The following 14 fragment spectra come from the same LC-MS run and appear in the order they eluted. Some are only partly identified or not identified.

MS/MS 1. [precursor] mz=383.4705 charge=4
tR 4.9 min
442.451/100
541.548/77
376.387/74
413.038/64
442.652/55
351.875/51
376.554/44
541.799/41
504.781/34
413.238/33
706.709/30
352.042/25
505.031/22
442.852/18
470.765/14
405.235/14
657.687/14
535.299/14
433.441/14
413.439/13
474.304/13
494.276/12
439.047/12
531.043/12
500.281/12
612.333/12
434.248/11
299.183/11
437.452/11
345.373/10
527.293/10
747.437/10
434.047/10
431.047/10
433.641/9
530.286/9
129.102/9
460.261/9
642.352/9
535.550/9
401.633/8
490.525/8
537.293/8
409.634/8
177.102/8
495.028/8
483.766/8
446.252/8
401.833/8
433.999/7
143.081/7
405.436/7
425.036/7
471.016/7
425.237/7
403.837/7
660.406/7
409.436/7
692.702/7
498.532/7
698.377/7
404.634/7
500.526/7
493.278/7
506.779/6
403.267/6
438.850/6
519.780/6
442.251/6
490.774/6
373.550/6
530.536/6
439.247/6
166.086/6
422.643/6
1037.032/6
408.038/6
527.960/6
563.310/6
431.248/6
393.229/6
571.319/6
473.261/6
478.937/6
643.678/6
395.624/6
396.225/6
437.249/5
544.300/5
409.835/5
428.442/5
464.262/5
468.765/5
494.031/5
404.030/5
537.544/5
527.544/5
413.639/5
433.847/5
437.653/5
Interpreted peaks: 403.267 is y4 | 474.304 is y5 | 660.406 is y7 | 747.437 is y8 | 500.281 is b6 | 571.319 is b7 | 642.352 is b8 | 129.102 is y1-H2O
What it could be:
- VKGGSAAAAASSVAAGKK (0.90)

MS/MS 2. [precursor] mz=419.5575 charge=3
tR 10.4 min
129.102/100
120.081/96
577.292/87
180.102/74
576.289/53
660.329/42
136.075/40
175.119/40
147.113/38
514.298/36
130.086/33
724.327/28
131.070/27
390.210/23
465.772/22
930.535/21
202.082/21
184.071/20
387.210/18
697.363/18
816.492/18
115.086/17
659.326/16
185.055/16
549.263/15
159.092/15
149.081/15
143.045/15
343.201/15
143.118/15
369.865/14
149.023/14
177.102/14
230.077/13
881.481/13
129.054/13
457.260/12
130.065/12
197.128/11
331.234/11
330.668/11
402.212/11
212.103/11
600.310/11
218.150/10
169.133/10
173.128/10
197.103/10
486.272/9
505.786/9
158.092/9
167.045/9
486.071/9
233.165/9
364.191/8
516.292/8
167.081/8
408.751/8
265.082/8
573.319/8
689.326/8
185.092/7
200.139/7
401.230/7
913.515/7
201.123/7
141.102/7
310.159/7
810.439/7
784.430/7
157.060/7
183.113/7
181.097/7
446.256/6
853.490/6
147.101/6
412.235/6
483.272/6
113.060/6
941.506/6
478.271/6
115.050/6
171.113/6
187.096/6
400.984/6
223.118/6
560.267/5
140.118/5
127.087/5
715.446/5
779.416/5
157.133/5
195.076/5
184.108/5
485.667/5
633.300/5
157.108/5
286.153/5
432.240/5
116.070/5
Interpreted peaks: 147.113 is y1 | 218.150 is y2 | 331.234 is y3 | 446.256 is y4 | 715.446 is y6 | 816.492 is y7 | 408.751 is y7++ | 930.535 is y8 | 465.772 is y8++ | 514.298 is y9++ | 343.201 is y9+++ | 230.077 is b2 | 129.102 is y1-H2O | 130.086 is y1-NH3 | 200.139 is y2-H2O | 201.123 is y2-NH3 | 913.515 is y8-NH3 | 457.260 is y8-NH3++ | 505.786 is y9-NH3++ | 202.082 is a2
What it could be:
- NDPNTIRDLAK (0.99)

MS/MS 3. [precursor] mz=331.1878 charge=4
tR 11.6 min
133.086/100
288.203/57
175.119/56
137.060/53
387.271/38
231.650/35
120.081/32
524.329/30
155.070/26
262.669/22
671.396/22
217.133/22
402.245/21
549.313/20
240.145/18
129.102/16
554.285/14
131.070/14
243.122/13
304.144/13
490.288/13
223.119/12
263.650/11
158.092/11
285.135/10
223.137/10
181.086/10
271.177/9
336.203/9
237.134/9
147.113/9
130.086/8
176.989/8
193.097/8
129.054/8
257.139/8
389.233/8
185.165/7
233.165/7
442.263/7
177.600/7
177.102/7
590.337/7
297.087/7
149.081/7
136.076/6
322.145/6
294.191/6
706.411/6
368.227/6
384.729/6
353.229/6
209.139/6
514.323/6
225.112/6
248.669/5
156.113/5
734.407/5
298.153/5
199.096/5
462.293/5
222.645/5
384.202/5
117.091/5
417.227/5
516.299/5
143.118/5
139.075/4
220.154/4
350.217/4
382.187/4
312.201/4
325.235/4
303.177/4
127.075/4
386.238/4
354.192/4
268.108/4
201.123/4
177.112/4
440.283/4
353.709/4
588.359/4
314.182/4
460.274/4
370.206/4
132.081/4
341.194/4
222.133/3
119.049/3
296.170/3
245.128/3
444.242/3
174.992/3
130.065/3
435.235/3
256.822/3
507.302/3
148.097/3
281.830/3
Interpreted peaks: 175.119 is y1 | 288.203 is y2 | 387.271 is y3 | 524.329 is y4 | 262.669 is y4++ | 671.396 is y5 | 336.203 is y5++ | 384.729 is y6++ | 256.822 is y6+++ | 304.144 is b2 | 417.227 is b3 | 554.285 is b4 | 158.092 is y1-NH3 | 271.177 is y2-NH3 | 507.302 is y4-NH3 | 240.145 is b2-CH4SO | 353.229 is b3-CH4SO | 490.288 is b4-CH4SO | 734.407 is b6-CH4SO | 389.233 is a3 | 350.217 is int(HVI) | 382.187 is int(HPF) | 384.202 is int(FHV) | 120.081 is immonium F
What it could be:
- M[Oxidation]RLHPFHVIR (0.99)

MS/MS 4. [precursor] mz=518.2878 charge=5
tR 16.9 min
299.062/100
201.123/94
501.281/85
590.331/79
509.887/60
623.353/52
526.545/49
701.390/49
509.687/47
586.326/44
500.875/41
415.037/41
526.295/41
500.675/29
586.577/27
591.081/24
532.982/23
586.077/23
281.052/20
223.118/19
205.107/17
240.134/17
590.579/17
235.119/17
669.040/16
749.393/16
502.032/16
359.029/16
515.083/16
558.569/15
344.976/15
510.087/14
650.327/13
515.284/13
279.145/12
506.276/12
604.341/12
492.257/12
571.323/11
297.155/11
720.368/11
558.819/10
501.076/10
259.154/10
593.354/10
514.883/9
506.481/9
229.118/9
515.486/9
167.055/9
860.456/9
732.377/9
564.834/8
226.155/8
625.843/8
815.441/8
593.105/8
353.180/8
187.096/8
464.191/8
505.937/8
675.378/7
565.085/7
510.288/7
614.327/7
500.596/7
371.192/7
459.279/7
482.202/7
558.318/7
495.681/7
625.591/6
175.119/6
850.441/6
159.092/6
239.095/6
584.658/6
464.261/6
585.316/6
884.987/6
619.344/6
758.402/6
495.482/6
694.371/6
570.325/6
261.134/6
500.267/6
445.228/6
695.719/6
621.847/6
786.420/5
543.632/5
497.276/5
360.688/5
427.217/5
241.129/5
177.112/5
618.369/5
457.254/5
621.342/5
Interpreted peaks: 604.341 is y5 | 675.378 is y6 | 860.456 is y8 | 786.420 is y14++ | 570.325 is b5 | 694.371 is b12++ | 758.402 is b13++ | 505.937 is b13+++ | 543.632 is b14+++ | 586.326 is y5-H2O | 749.393 is b13-H2O++ | 514.883 is parent-NH3^5 | 506.276 is b13+++ M+1 | 515.083 is parent-NH3^5 M+1 | 515.284 is parent-NH3^5 M+2 | 515.486 is parent-NH3^5 M+3
What it could be:
- KDTPKYGLIYHAQLVGQASQKNK (0.65)

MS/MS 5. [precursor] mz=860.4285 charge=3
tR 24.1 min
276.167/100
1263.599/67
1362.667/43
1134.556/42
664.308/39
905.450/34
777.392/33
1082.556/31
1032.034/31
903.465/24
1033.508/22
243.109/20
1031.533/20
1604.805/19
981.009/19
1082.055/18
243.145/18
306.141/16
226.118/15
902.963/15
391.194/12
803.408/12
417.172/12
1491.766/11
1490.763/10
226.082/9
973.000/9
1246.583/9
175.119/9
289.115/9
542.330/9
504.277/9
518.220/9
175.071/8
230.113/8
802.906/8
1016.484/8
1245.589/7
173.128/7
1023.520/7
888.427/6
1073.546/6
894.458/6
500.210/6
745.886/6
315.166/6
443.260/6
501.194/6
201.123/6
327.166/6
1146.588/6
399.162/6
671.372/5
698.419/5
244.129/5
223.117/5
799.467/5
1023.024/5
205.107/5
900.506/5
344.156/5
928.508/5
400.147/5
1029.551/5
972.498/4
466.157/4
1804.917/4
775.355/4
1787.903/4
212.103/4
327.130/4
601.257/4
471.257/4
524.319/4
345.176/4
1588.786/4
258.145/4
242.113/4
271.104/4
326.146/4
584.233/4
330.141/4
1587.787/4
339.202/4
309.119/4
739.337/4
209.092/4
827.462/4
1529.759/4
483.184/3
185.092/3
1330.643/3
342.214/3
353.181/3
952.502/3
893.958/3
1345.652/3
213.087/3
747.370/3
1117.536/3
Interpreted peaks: 175.119 is y1 | 276.167 is y2 | 391.194 is y3 | 504.277 is y4 | 664.308 is y5 | 777.392 is y6 | 905.450 is y7 | 1033.508 is y8 | 1134.556 is y9 | 1263.599 is y10 | 1362.667 is y11 | 1490.763 is y12 | 745.886 is y12++ | 1604.805 is y13 | 802.906 is y13++ | 1804.917 is y15 | 902.963 is y15++ | 952.502 is y16++ | 981.009 is y17++ | 1031.533 is y18++ | 1082.055 is y19++ | 175.071 is b2 | 289.115 is b3 | 417.172 is b4 | 518.220 is b5 | 775.355 is b8 | 244.129 is y4-NH3++ | 888.427 is y7-NH3 | 1016.484 is y8-NH3 | 1117.536 is y9-NH3 | 1245.589 is y10-H2O | 1246.583 is y10-NH3 | 1345.652 is y11-NH3 | 1587.787 is y13-NH3 | 1787.903 is y15-NH3 | 893.958 is y15-H2O++ | 894.458 is y15-NH3++ | 972.498 is y17-NH3++ | 1023.024 is y18-NH3++ | 1073.546 is y19-NH3++ | 271.104 is b3-H2O | 399.162 is b4-H2O | 400.147 is b4-NH3 | 500.210 is b5-H2O | 501.194 is b5-NH3 | 601.257 is b6-H2O | 173.128 is int(SI-CO) | 201.123 is int(SI) | 212.103 is int(QT-H2O) | 230.113 is int(QT) | 243.109 is int(NQ) | 243.145 is int(NK) | 258.145 is int(TGV) | 315.166 is int(SIN) | 326.146 is int(NQT-H2O) | 330.141 is int(SNQ) | 342.214 is int(NKV) | 344.156 is int(NQT) | 345.176 is int(TGVS) | 443.260 is int(SINK) | 471.257 is int(NKVE) | 803.408 is y13++ M+1 | 903.465 is y15++ M+1 | 973.000 is y17-NH3++ M+1 | 1023.520 is y18-NH3++ M+1 | 1032.034 is y18++ M+1 | 1082.556 is y19++ M+1 | 1491.766 is y12 M+1 | 1588.786 is y13-NH3 M+1
What it could be:
- SSNQTTGVSINKVETQQLC[Carbamidomethyl]LDTR (0.99)

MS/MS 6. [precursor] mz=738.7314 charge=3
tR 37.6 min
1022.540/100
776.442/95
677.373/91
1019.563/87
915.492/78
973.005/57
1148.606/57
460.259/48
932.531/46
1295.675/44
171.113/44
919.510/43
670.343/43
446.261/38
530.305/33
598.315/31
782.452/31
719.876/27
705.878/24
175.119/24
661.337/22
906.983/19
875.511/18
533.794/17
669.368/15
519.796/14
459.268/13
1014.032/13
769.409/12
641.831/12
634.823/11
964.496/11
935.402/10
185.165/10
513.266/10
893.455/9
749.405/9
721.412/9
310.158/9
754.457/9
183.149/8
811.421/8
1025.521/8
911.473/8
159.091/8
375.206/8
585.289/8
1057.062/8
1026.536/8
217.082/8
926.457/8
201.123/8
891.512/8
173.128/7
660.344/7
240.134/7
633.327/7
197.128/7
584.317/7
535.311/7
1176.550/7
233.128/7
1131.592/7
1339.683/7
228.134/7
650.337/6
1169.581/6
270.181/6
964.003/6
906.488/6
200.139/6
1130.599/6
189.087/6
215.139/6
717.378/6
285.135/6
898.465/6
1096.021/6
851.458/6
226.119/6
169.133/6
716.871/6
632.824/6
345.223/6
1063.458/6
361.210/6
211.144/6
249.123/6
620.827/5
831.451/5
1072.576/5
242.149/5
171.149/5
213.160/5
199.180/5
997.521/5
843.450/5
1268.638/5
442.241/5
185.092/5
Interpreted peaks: 175.119 is y1 | 345.223 is y3 | 459.268 is y4 | 530.305 is y5 | 677.373 is y6 | 776.442 is y7 | 875.511 is y8 | 932.531 is y9 | 1019.563 is y10 | 1148.606 is y11 | 1295.675 is y12 | 716.871 is y13++ | 851.458 is y15++ | 915.492 is y16++ | 973.005 is y17++ | 1022.540 is y18++ | 171.113 is b2 | 270.181 is b3 | 513.266 is b5 | 669.368 is b6 | 782.452 is b7 | 919.510 is b8 | 460.259 is b8++ | 533.794 is b9++ | 598.315 is b10++ | 641.831 is b11++ | 1339.683 is b12 | 670.343 is b12++ | 719.876 is b13++ | 769.409 is b14++ | 964.003 is b18++ | 442.241 is y4-NH3 | 660.344 is y6-NH3 | 1130.599 is y11-H2O | 906.488 is y16-H2O++ | 906.983 is y16-NH3++ | 964.496 is y17-NH3++ | 1014.032 is y18-NH3++ | 632.824 is b11-H2O++ | 661.337 is b12-H2O++ | 754.457 is a7 | 891.512 is a8 | 189.087 is int(ES-CO) | 217.082 is int(ES) | 285.135 is int(HF) | 535.311 is int(QRLH) | 633.327 is b11-H2O++ M+1 | 717.378 is y13++ M+1
What it could be:
- AVVDQRLHFESGVVFANGIR (0.99)

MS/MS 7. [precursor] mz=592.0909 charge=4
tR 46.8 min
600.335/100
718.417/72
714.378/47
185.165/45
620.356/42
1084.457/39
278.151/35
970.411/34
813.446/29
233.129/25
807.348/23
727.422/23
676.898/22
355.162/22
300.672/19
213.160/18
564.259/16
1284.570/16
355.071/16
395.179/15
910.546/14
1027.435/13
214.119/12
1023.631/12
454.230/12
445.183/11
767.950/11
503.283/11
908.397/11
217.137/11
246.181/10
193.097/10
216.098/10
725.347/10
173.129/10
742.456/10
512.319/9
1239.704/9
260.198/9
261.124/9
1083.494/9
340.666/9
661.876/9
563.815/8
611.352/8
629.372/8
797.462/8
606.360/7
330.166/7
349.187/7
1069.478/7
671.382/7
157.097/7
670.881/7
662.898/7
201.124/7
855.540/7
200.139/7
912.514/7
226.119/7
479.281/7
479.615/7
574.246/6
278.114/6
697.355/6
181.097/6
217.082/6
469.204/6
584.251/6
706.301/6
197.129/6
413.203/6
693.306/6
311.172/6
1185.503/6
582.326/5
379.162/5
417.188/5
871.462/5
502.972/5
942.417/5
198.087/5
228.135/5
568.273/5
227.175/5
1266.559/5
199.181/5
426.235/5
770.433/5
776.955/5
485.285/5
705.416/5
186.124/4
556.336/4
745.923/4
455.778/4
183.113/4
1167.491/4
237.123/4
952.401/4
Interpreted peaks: 246.181 is y2 | 503.283 is y5 | 600.335 is y6 | 300.672 is y6++ | 714.378 is y7 | 813.446 is y8 | 912.514 is y9 | 797.462 is b8 | 910.546 is b9 | 455.778 is b9++ | 1023.631 is b10 | 512.319 is b10++ | 1239.704 is b12 | 620.356 is b12++ | 676.898 is b13++ | 727.422 is b14++ | 485.285 is b14+++ | 776.955 is b15++ | 582.326 is y6-H2O | 697.355 is y7-NH3 | 611.352 is b12-H2O++ | 718.417 is b14-H2O++ | 767.950 is b15-H2O++ | 216.098 is a3 | 173.129 is int(IS-CO) | 183.113 is int(IS-H2O) | 185.165 is int(VL-CO) | 186.124 is int(GK) | 199.181 is int(LI-CO) | 201.124 is int(IS) | 213.160 is int(VL) | 214.119 is int(VN) | 217.082 is int(SE) | 226.119 is int(PGA) | 227.175 is int(LI) | 311.172 is int(VNP) | 330.166 is int(ISE) | 355.162 is int(PGAE) | 454.230 is int(PGAEV)
What it could be:
- DGAGKRVLIISELTVVNPGAEVK (0.99)

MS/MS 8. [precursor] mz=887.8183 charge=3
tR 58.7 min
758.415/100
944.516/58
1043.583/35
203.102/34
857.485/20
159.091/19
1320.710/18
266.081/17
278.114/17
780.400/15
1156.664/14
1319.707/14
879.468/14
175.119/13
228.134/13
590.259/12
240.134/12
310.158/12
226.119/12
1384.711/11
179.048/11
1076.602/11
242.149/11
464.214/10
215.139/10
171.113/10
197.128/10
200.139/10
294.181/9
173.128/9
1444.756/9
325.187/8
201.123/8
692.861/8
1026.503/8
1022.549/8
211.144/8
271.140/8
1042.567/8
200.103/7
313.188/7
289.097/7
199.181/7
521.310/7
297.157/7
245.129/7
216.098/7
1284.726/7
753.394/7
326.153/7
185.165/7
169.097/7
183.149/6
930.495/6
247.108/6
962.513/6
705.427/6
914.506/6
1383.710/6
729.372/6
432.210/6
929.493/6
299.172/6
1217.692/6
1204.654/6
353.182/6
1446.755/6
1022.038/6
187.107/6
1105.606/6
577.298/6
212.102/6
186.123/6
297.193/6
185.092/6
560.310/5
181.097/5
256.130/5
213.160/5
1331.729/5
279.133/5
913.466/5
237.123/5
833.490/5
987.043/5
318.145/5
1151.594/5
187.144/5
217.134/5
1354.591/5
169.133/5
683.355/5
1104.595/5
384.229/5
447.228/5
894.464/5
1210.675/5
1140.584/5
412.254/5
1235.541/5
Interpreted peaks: 175.119 is y1 | 447.228 is y4 | 560.310 is y5 | 758.415 is y7 | 857.485 is y8 | 944.516 is y9 | 1043.583 is y10 | 1156.664 is y11 | 1284.726 is y13 | 1444.756 is y14 | 464.214 is b4 | 577.298 is b5 | 1104.595 is b10 | 1217.692 is b11 | 753.394 is b14++ | 1210.675 is y12-NH3 | 247.108 is b2-H2O | 318.145 is b3-H2O | 894.464 is b17-NH3++ | 1042.567 is b20-H2O++ | 237.123 is a2 | 1076.602 is a10 | 242.149 is int(GAL) | 289.097 is int(C[Carbamidomethyl]GA) | 299.172 is int(LQG) | 313.188 is int(AQI) | 1105.606 is b10 M+1
What it could be:
- YTAQISLKQALC[Carbamidomethyl]GALVSVPTLQGSR (0.99)

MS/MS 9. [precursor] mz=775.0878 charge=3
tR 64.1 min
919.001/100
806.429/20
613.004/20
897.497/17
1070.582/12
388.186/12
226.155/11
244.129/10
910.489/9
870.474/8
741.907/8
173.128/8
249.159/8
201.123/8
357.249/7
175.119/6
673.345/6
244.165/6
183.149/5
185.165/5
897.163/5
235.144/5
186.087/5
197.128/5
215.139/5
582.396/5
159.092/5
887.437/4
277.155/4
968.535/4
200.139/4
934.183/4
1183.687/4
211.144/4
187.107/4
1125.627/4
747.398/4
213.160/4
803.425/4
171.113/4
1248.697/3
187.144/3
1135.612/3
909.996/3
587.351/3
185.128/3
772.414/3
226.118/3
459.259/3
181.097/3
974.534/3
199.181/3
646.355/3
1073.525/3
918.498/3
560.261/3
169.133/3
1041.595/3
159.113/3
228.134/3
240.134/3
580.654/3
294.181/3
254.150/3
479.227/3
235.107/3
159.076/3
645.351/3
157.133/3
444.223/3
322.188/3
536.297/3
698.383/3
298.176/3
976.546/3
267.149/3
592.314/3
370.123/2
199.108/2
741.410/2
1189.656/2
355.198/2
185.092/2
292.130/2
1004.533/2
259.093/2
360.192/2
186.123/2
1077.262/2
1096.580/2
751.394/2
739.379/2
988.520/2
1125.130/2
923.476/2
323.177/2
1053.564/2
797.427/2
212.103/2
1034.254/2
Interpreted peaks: 175.119 is y1 | 322.188 is y2 | 739.379 is y6 | 741.907 is y13++ | 806.429 is y14++ | 870.474 is y15++ | 919.001 is y16++ | 968.535 is y17++ | 388.186 is b3 | 923.476 is b17++ | 797.427 is y14-H2O++ | 909.996 is y16-H2O++ | 910.489 is y16-NH3++ | 197.128 is a2 | 360.192 is a3 | 355.198 is int(PKE) | 459.259 is int(TLML)
What it could be:
- [Gln->pyro-Glu]-QIYVPKEATTLMLISSSRFR (0.99)

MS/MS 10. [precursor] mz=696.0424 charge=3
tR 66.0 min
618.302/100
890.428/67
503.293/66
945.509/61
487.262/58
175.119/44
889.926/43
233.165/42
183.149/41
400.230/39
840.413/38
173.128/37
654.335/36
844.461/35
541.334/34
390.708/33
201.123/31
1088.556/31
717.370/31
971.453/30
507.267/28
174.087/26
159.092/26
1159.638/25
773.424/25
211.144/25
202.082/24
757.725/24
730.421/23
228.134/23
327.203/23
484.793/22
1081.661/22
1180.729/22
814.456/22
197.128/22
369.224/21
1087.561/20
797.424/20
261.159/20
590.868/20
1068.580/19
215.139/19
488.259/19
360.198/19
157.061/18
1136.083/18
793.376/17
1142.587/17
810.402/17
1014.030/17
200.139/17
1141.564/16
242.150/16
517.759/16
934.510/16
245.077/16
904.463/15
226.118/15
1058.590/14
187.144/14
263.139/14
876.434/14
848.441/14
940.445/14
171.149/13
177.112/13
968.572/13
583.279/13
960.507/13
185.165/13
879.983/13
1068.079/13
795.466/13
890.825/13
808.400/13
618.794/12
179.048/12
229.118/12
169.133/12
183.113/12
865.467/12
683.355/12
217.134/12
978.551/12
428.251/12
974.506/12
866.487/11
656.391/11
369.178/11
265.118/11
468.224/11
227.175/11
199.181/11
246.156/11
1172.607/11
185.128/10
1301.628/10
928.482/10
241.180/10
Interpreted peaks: 175.119 is y1 | 246.156 is y2 | 503.293 is y5 | 730.421 is y7 | 844.461 is y8 | 945.509 is y9 | 1058.590 is y10 | 1159.638 is y11 | 245.077 is b2 | 928.482 is y9-NH3 | 810.402 is b8-H2O
What it could be:
- EDLANATLVTITNNIGSIAR (0.90)
Probable co-eluting peptide: FLPVKKSSDLLLVMSNLYTLKNGSLVMSPQR (5+, m/z 696.59): 261.159 is b2 | 400.230 is y3 | 487.262 is y4 | 618.302 is y5 | 717.370 is y6 | 974.506 is y9 | 1088.556 is y10

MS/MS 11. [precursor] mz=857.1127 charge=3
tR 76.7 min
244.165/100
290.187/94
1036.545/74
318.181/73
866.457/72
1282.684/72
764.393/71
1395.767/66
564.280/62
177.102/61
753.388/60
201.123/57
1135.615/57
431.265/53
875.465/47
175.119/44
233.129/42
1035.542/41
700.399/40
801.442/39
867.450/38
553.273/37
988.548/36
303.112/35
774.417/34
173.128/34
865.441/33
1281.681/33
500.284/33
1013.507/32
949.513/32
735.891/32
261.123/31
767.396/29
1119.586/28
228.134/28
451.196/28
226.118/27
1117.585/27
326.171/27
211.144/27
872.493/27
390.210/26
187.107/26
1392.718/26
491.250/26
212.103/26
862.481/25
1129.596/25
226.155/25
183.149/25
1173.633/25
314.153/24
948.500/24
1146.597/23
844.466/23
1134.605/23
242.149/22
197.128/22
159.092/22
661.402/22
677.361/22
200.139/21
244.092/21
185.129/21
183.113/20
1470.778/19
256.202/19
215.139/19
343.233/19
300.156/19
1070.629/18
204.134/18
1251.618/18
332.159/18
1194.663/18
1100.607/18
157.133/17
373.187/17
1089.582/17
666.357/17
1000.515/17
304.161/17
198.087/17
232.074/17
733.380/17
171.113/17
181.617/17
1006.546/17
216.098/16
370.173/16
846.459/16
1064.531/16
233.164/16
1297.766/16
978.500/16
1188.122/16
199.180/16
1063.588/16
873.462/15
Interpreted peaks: 244.165 is y2 | 343.233 is y3 | 774.417 is y7 | 875.465 is y8 | 988.548 is y9 | 1117.585 is y10 | 1392.718 is y12 | 1119.586 is y19++ | 201.123 is b2 | 332.159 is b3 | 1064.531 is b9 | 226.155 is y2-H2O | 183.113 is b2-H2O | 314.153 is b3-H2O | 173.128 is a2
What it could be:
- ISMPYAC[Carbamidomethyl]KLLFQELTSMNVVPK (0.90)
Probable co-eluting peptide: LADQC[Carbamidomethyl]TGLQGFLIFHSFGGGTGSGFTSLLM[Oxidation]ER (4+, m/z 855.91): 175.119 is y1 | 185.129 is b2 | 300.156 is b3 | 304.161 is y2 | 451.196 is y3 | 564.280 is y4 | 677.361 is y5 | 764.393 is y6 | 865.441 is y7

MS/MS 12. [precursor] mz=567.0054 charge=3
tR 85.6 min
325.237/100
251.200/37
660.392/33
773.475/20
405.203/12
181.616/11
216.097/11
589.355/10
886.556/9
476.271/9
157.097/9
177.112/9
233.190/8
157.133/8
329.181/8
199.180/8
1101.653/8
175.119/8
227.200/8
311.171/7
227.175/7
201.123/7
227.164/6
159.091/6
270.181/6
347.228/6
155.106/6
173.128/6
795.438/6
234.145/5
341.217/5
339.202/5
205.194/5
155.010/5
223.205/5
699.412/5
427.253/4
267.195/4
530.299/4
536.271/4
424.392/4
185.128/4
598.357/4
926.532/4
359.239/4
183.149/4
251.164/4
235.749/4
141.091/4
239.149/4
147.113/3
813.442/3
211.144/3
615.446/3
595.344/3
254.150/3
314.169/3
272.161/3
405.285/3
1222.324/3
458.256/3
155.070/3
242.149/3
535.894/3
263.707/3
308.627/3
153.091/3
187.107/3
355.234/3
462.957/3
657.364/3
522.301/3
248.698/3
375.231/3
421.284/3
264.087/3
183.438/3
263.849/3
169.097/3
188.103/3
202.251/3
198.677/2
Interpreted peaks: 147.113 is y1 | 234.145 is y2 | 347.228 is y3 | 476.271 is y4 | 589.355 is y5 | 660.392 is y6 | 773.475 is y7 | 886.556 is y8 | 1101.653 is y10 | 157.097 is b2 | 270.181 is b3 | 598.357 is b6 | 813.442 is b8 | 926.532 is b9 | 458.256 is y4-H2O | 339.202 is b4-H2O | 795.438 is b8-H2O | 311.171 is int(LSQ-H2O) | 314.169 is int(AIE) | 329.181 is int(LSQ) | 355.234 is int(QLL) | 427.253 is int(LAIE)
What it could be:
- GVLSQISQLLAIEISK (0.99)

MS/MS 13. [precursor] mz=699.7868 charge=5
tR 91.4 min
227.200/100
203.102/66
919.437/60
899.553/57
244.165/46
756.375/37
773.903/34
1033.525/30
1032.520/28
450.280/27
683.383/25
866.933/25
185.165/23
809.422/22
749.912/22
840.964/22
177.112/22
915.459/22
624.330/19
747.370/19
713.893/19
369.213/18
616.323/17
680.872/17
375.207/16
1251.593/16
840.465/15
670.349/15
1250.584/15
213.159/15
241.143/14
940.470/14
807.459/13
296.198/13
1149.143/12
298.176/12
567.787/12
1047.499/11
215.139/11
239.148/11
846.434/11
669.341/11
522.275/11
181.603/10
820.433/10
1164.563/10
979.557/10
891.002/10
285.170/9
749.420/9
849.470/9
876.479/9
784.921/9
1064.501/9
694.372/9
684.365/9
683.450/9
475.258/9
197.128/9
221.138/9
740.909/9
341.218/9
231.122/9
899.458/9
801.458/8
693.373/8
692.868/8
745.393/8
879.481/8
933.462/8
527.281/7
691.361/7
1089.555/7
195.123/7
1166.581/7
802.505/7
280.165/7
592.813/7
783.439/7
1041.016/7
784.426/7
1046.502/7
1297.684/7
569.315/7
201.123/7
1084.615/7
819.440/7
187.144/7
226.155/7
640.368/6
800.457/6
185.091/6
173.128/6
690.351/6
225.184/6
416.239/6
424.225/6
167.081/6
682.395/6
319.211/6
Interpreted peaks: 1033.525 is y8 | 567.787 is y9++ | 624.330 is y10++ | 680.872 is y11++ | 745.393 is y12++ | 773.903 is y13++ | 809.422 is y14++ | 866.933 is y15++ | 940.470 is y16++ | 1089.555 is y19++ | 213.159 is b2 | 807.459 is b8 | 185.165 is a2
What it could be:
- VLPSIAPEVLKAVVAQFDAGELITQREMVSQR (0.90)
Probable co-eluting peptide: ITM[Oxidation]LSQGVSMLYSFFMPK (3+, m/z 699.35): 215.139 is b2 | 244.165 is y2 | 375.207 is y3 | 475.258 is b4 | 522.275 is y4 | 669.341 is y5 | 690.351 is b6 | 747.370 is b7 | 756.375 is y6 | 846.434 is b8 | 919.437 is y7 | 1032.520 is y8

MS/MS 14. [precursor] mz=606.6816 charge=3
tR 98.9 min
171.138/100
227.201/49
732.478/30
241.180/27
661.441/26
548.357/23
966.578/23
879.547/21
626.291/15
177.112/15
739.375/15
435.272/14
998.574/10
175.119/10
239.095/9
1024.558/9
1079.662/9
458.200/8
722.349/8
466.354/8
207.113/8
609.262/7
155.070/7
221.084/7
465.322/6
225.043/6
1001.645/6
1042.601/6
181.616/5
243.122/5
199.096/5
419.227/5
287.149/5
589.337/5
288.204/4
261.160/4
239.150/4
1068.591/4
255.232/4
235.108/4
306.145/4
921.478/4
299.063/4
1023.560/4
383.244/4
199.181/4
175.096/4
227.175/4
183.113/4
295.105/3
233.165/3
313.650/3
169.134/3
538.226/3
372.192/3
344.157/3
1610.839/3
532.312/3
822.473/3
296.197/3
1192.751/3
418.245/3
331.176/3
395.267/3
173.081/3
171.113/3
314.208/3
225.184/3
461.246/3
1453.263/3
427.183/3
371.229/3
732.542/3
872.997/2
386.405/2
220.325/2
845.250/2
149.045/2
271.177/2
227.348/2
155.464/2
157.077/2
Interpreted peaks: 175.119 is y1 | 288.204 is y2 | 435.272 is y3 | 548.357 is y4 | 661.441 is y5 | 732.478 is y6 | 879.547 is y7 | 966.578 is y8 | 1079.662 is y9 | 1192.751 is y10 | 344.157 is b3 | 458.200 is b4 | 626.291 is b6 | 739.375 is b7 | 271.177 is y2-NH3 | 418.245 is y3-NH3 | 538.226 is b5-NH3 | 609.262 is b6-NH3 | 722.349 is b7-NH3 | 921.478 is b9-H2O | 296.197 is int(ILS-H2O) | 306.145 is int(SFA) | 314.208 is int(ILS) | 395.267 is int(PAIL) | 419.227 is int(LSFA)
What it could be:
- TNQNPAILSFAILFLR (0.99)

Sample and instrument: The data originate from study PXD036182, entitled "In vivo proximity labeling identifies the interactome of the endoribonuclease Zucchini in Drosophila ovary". Origin (species): Drosophila melanogaster. Recorded for this sample: material: ovary; genotype: transgenic Zucchini-TurboID; treatment: bait: Zucchini-TurboID; extract: streptavidin-enriched biotinylated peptides. Digestion protease: trypsin. Acquisition: HCD on Orbitrap Eclipse.